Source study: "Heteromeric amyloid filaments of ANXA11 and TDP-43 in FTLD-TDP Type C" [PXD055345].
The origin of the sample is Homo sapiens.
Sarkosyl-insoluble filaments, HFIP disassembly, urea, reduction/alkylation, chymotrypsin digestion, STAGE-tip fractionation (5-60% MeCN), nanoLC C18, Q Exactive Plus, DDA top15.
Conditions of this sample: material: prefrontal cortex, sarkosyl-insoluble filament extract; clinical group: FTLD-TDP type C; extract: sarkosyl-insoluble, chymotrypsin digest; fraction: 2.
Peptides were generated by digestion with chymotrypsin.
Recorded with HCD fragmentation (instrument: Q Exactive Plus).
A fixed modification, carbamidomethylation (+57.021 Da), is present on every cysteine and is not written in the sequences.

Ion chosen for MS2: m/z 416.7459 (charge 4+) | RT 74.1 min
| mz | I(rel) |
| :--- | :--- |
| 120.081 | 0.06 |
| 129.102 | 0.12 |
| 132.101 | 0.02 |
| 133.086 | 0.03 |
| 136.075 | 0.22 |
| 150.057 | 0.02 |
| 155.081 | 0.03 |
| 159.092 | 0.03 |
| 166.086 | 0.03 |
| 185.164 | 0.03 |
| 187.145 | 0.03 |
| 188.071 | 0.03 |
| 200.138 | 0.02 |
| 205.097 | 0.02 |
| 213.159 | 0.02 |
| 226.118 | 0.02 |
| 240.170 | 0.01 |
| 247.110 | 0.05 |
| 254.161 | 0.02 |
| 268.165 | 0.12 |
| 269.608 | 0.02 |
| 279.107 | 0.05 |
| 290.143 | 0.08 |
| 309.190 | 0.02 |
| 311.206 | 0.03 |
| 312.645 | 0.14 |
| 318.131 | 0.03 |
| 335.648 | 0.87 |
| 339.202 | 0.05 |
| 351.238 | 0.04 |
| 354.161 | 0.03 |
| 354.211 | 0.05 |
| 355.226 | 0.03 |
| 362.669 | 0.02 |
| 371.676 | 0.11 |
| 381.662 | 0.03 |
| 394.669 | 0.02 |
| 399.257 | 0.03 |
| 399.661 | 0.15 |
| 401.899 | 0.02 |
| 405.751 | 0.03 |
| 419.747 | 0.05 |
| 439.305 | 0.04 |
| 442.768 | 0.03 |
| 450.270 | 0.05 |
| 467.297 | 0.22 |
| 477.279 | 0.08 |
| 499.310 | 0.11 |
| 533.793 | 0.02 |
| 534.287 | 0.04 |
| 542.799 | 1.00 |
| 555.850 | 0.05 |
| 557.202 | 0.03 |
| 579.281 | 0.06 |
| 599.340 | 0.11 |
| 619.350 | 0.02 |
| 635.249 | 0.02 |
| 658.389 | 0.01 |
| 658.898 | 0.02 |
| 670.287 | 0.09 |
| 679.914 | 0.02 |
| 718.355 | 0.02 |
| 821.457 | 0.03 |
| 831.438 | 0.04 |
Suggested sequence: KAPGIIPRISVREPM
Confidence in the match: 0.99
Chemical formula: C74H130N22O19S | Calculated mass: 1662.9603 Da | Cleavages seen: 8 of 14 | Species: Homo sapiens | Measured neutral mass: 1662.954 Da | Cleavage: one end was not made by the enzyme | Residues the ladder does not order: K1-A2, P3-G4, P7-R8, S10-E13
Fragment annotation: 150.057 = y1, 200.138 = b2, 226.118 = int. APG, 247.110 = y2, 268.165 = int. PGI, 339.202 = int. APGI, 354.211 = b4, 439.305 = a5, 450.270 = b5-NH3, 467.297 = b5, 533.793 = y9-H2O++, 534.287 = y9-NH3++, 542.799 = y9++, 599.340 = y10++, 718.355 = y6, 831.438 = y7